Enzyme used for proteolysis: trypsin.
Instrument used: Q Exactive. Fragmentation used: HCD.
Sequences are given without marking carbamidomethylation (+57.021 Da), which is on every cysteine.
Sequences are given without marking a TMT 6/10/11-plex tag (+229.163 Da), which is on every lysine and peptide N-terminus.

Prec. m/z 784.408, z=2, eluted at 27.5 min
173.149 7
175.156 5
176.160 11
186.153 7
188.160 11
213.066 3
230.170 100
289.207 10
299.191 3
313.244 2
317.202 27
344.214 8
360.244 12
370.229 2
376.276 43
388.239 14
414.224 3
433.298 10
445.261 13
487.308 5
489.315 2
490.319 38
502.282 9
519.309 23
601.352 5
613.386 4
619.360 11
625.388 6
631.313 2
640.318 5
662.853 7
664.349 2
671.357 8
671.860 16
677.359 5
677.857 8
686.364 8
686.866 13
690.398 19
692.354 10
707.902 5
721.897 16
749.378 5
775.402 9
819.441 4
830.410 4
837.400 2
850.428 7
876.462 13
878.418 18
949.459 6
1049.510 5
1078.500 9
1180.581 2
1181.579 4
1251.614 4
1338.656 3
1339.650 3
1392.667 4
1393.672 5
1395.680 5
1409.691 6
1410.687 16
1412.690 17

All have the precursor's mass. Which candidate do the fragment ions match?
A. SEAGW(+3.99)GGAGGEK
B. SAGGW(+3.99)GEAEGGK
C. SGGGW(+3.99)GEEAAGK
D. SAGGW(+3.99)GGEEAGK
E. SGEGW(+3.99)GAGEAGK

Choice B, SAGGW(+3.99)GEAEGGK. Number of matched b and y ions: 7 for A, 18 for B, 4 for C, 12 for D and 6 for E.

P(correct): 0.90
Ion assignments: whole tag (230.170) | a1 (289.207) | b1 (317.202) | a2 (360.244) | b2-H2O (370.229) | y1 (376.276) | b2 (388.239) | y2 (433.298) | b3 (445.261) | y3 (490.319) | b4 (502.282) | y4-H2O (601.352) | y4 (619.360) | y5 (690.398) | b5 (692.354) | b6 (749.378) | precursor-H2O^2+ (775.402) | y6 (819.441) | a7 (850.428) | y7 (876.462) | b7 (878.418) | b8 (949.459) | y8-NH3 (1049.510) | b9 (1078.500) | y10 (1180.581) | y11 (1251.614)